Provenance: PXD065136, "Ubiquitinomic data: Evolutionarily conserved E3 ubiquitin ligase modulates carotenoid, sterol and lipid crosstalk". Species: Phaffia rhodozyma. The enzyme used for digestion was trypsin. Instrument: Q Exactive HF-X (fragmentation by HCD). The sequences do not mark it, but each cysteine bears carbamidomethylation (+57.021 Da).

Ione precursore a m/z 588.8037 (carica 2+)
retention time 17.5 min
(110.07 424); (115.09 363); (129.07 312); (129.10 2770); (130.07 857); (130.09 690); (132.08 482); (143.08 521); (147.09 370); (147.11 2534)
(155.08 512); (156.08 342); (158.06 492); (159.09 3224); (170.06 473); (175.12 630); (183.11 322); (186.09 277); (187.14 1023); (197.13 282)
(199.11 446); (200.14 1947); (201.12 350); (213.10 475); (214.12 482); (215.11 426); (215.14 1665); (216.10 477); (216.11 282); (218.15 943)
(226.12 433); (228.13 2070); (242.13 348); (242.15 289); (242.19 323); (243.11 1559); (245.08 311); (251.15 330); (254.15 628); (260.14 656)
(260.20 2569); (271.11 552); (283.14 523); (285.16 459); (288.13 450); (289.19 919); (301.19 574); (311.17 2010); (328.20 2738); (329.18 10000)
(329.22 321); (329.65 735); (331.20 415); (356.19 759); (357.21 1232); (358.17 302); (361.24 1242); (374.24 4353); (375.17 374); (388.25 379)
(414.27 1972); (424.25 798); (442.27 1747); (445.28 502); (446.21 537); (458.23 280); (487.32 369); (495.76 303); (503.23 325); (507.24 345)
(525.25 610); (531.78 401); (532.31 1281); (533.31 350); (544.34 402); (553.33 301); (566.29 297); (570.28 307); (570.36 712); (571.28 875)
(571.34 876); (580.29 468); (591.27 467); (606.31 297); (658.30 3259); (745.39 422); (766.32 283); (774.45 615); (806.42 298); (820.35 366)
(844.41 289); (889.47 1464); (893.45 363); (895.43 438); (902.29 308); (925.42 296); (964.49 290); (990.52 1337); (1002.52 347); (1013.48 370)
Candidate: WTDK(+114.04)SGVAAK
How sure: 99%
Not ruled out: nothing close
Chemical formula: C51H81N15O17 | Share of listed intensity explained: 24% | Bonds covered: 9 of 9 | Protein: Cyp51F1 (CYP51, A0A0F6RA04) | Protein positions: 444-453 | Species: Phaffia rhodozyma | Neutral mass: 1175.593 Da | Order not fixed by the main ion series: none
Matched peaks: 129.10 y1-H2O; 130.09 y1-NH3; 147.11 y1; 159.09 imm. W; 200.14 y2-H2O; 201.12 y2-NH3; 218.15 y2; 260.14 a2; 288.13 b2; 289.19 y3; 375.17 a3; 388.25 y4; 445.28 y5; 495.76 y9^2; 532.31 y6; 580.29 p-NH3^2; 774.45 y7; 889.47 y8; 990.52 y9